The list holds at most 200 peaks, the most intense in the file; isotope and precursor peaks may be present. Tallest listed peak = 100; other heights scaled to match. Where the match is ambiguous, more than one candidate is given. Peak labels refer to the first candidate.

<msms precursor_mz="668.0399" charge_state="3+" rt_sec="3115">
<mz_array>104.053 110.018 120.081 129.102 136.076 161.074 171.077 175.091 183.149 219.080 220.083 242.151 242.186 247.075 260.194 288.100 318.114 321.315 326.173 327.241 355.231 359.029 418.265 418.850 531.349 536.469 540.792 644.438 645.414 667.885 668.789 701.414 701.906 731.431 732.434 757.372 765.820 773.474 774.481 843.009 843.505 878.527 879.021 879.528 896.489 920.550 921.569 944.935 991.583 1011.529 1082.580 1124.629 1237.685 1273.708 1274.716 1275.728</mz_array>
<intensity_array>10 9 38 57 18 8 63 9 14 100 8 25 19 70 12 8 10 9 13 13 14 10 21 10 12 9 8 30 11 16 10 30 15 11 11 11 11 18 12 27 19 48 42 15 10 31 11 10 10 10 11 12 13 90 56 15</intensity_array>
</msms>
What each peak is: 219.080 a2, 1273.708 y12, 247.075 b2, 129.102 y1-H2O, 1274.716 y12 isotope, 878.527 y17 2+, 879.021 y17 2+ isotope, 120.081 imm. F, 920.550 y8, 644.438 y6, 701.414 y13 2+, 843.009 y16 2+, 242.151 AGL internal, 418.265 y4, 242.186 y2-H2O, 843.505 y16 2+ isotope, 773.474 y7, 1275.728 y12 2nd isotope, 879.528 y17 2+ 2nd isotope, 260.194 y2, 531.349 y5, 774.481 y7 isotope, 1082.580 b11, 991.583 y9, 104.053 imm. M, 318.114 b3, 1011.529 b10, 220.083 a2 isotope
Ranking:
1. DMAGLLKPNAAFELISALK	99%
PTMs: none
Precursor mass error: +0.5 ppm
Matched intensity: 70%
Backbone bonds with an ion: 11 of 18
From protein: Pyruvate carboxylase (Celly_0558, F0RAK0)
Protein's organism: Cellulophaga lytica
Precursor neutral mass: 2001.098 Da
Order not shown by the fragments: D1-M2, G4-L6, P8-A10, S16-A17, L18-K19

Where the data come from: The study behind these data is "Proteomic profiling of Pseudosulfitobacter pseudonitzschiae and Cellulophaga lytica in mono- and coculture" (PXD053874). The study covers Cellulophaga lytica and Pseudosulfitobacter pseudonitzschiae. Digestion: trypsin. Instrument and fragmentation method: Orbitrap Exploris 480, HCD.